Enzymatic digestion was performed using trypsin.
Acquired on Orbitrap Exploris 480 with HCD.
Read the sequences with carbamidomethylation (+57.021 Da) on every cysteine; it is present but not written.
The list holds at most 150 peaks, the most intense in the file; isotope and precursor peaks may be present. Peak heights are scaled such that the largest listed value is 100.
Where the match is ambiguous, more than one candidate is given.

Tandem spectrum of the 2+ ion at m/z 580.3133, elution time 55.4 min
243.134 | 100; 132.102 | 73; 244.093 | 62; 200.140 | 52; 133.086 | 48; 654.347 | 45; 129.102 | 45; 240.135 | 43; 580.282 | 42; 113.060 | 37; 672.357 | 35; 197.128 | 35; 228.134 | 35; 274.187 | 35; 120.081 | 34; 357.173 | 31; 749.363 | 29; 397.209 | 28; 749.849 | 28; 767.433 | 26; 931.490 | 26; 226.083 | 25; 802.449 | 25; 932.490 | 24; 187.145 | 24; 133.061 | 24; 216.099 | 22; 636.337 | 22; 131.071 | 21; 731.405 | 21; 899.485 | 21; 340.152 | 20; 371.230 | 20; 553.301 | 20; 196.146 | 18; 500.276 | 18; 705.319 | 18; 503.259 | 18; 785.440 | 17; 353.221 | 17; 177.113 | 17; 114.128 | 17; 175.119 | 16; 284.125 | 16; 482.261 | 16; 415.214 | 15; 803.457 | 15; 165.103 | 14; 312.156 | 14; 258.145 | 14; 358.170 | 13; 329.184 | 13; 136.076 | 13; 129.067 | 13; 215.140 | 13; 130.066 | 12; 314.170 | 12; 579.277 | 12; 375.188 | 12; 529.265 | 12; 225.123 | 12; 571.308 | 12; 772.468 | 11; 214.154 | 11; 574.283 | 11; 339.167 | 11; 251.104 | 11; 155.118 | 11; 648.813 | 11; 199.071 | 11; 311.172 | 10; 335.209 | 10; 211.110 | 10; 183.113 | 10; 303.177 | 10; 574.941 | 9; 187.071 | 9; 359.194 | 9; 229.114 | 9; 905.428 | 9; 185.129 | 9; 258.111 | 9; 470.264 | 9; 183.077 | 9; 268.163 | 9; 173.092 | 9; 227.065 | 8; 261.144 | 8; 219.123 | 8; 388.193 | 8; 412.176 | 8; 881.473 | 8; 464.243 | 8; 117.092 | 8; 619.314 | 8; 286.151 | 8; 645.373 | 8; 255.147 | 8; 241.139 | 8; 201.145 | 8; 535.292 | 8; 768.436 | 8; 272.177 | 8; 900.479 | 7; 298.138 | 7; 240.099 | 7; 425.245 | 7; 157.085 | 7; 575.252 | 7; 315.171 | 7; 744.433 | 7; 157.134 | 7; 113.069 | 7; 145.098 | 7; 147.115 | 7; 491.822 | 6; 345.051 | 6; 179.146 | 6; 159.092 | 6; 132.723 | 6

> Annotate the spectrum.
y2-H2O: 243.134
y1: 132.102
b6-H2O: 654.347
b2-H2O: 240.135
b6: 672.357
y3-H2O: 357.173
b7-H2O: 767.433
b8: 899.485
b3: 371.230
b5-H2O: 553.301
b4: 500.276
b7: 785.440
b3-H2O: 353.221
b4-H2O: 482.261
b2: 258.145
TIN internal: 329.184
LEA internal: 314.170
y3: 375.188
b5: 571.308
TIN-H2O internal: 311.172
y4-H2O: 470.264
y2: 261.144
b8-H2O: 881.473
b2-H2O M+1: 241.139
b7-H2O M+1: 768.436

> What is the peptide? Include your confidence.
EKLEATINEL [99%]

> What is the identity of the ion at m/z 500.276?
The peak at m/z 500.276 belongs to b4, i.e. the first 4 residues (EKLE), charge 1+.

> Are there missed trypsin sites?
The enzyme failed to cut after K2, giving a count of 1.